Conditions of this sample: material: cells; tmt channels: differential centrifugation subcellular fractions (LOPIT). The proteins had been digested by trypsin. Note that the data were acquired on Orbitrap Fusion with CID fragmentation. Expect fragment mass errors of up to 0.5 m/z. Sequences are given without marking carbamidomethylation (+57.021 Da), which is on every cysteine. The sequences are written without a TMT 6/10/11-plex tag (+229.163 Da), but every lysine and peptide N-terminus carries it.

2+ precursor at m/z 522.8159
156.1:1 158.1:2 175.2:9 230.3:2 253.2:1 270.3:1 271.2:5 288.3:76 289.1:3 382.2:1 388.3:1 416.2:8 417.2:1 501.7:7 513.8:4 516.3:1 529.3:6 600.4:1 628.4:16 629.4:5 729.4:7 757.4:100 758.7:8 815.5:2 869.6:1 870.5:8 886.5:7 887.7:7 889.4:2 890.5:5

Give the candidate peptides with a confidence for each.
GELVEIR 99%

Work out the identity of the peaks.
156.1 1 none
158.1 2 none
175.2 9 y1
230.3 2 none
253.2 1 none
270.3 1 none
271.2 5 y2-NH3
288.3 76 y2
289.1 3 none
382.2 1 none
388.3 1 a2
416.2 8 b2
417.2 1 none
501.7 7 none
513.8 4 parent-H2O²⁺
516.3 1 none
529.3 6 b3
600.4 1 none
628.4 16 b4
629.4 5 none
729.4 7 a5
757.4 100 b5
758.7 8 none
815.5 2 none
869.6 1 none
870.5 8 b6
886.5 7 none
887.7 7 none
889.4 2 none
890.5 5 none

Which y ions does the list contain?
y1 and y2.

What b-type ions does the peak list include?
b2, b3, b4, b5 and b6.

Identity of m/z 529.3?
The peak at m/z 529.3 belongs to b3, i.e. the first 3 residues (GEL), charge 1+.

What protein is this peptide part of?
4-alpha-glucanotransferase (PAPYR_1866, A0ABQ8UTR8), residues 139 to 145.